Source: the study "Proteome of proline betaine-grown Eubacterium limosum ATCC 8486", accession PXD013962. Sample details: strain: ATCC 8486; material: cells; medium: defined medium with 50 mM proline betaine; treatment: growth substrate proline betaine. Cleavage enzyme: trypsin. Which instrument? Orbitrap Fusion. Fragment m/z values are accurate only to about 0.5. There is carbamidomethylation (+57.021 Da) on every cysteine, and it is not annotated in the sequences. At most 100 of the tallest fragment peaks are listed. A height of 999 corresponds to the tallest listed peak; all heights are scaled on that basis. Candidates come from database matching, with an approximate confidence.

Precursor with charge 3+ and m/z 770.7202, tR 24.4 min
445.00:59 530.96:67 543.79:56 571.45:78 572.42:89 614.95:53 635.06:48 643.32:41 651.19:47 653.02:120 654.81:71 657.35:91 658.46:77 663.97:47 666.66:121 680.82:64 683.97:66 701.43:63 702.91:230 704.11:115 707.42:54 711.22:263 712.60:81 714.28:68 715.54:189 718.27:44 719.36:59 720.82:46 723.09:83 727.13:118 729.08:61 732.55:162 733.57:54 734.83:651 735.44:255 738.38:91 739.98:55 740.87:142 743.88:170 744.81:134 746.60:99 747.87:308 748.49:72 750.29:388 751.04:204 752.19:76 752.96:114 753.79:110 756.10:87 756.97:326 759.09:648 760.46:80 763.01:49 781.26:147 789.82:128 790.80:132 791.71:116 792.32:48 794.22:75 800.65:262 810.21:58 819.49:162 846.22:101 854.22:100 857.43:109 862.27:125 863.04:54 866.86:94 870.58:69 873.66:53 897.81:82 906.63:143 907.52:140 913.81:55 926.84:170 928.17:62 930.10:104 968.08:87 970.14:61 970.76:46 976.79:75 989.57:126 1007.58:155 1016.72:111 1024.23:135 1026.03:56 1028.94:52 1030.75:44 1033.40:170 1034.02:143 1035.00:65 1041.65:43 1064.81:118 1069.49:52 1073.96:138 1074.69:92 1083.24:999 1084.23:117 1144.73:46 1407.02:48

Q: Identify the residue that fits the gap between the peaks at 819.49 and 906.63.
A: The observed gap, 87.14, agrees with the residue mass of serine (S), 87.03.

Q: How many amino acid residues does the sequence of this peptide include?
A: 22 amino acid residues.

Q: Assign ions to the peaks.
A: b11++ (572.42); y6-H2O (657.35); b13++ (702.91); y7 (732.55); y7 13C (733.57); b14++ (746.60); b15++ (789.82); y16++ (800.65); y8 (819.49); b17++ (862.27); y9 (906.63); y19++ (970.14); y10-H2O (989.57); y10 (1007.58); b20-H2O++ (1024.23); y20++ (1034.02)

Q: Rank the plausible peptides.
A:
1) RSQILLCGGTGCTSSGSQTLVK (prob. 0.99)

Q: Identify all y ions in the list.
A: y7, y8, y9, y10, y16, y19 and y20.

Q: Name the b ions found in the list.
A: b11, b13, b14, b15 and b17.